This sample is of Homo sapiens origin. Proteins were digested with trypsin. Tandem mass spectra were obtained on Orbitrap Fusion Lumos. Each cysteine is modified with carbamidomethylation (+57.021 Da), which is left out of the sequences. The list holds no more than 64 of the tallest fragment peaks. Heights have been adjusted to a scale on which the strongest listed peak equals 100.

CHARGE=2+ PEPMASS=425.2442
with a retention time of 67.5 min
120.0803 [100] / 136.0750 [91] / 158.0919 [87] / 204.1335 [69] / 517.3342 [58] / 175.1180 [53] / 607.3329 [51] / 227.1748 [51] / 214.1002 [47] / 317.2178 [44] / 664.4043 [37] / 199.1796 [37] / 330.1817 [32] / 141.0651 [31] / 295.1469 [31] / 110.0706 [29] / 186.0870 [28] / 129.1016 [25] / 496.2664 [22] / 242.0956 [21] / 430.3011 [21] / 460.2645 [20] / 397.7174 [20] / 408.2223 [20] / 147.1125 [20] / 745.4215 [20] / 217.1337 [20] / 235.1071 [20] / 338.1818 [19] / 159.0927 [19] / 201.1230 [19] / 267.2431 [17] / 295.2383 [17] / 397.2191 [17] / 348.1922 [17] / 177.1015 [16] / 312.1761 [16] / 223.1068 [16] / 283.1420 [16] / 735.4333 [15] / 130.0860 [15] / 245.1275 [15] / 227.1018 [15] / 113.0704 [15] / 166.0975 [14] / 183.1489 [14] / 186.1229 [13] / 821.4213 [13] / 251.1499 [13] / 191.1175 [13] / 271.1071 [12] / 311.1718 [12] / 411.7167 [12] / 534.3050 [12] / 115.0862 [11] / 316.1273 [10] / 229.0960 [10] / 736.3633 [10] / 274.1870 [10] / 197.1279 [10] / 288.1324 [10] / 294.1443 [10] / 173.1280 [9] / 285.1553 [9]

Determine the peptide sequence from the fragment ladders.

The uncharged mass of the precursor at m/z 425.2442 (2+) is 848.474 Da.

y ladder as read from the C-terminus, with water plus a proton (19.018) as the base:
y1 147.1125: +128.0947 = K
y2 204.1335: +57.0210 = G
y3 317.2178: +113.0843 = L/I
y4 430.3011: +113.0833 = L/I
y5 517.3342: +87.0331 = S
y6 664.4043: +147.0701 = F
y7 735.4333: +71.0290 = A
Remainder from the last y ion to MH+: 114.05 = N

The spectrum is assigned to NAFSLLGK, calculated mass 848.476 Da. Caveat: nothing in these steps tells L from I.

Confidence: high, 99%
Peaks accounted for:
147.1125: y1
204.1335: y2
317.2178: y3
430.3011: y4
517.3342: y5
664.4043: y6
735.4333: y7
186.0870: b2
129.1016: y1-H2O
130.0860: y1-NH3
186.1229: y2-H2O
316.1273: b3-NH3
158.0919: a2
330.1817: internal FSL-H2O
348.1922: internal FSL
120.0803: imm(F)